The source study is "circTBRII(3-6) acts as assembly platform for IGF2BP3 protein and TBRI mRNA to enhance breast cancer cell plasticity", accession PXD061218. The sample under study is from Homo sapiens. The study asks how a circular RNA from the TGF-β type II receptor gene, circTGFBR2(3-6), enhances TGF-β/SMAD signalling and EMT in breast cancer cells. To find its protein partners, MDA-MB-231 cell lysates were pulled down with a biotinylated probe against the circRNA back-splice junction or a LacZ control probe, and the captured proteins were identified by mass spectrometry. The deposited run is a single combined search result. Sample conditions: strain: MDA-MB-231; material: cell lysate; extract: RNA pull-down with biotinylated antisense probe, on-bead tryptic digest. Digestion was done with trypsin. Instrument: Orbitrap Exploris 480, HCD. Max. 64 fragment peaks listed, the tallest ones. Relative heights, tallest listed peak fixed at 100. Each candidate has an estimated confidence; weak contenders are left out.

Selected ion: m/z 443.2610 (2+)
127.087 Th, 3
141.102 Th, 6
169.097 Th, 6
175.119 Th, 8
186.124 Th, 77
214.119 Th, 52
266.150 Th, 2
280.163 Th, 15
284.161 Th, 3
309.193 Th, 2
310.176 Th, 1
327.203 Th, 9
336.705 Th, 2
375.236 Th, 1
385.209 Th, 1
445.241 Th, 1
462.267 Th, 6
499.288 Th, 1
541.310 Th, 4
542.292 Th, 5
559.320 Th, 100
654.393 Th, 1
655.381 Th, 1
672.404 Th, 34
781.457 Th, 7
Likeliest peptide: NVIPSVTR
Match confidence: 99%
Modifications: none; Formula: C38H68N12O12; Monoisotopic mass: 884.5080 Da; Mass error: -0.6 ppm; Intensity explained: 93%; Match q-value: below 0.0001; Protein: Mitochondrial genome maintenance exonuclease 1 (MGME1, Q9BQP7); Protein positions: 128-135; Precursor neutral mass: 884.507 Da; Order not fixed by the main ion series: N1-V2, V6-T7
Labelled peaks: 175.119 y1; 186.124 a2; 214.119 b2; 266.150 internal PSV-18; 280.163 y5^2; 284.161 internal PSV; 309.193 b3-18; 310.176 b3-17; 327.203 b3; 336.705 y6^2; 375.236 y3; 385.209 internal PSVT; 445.241 y4-17; 462.267 y4; 541.310 y5-18; 542.292 y5-17; 559.320 y5; 654.393 y6-18; 655.381 y6-17; 672.404 y6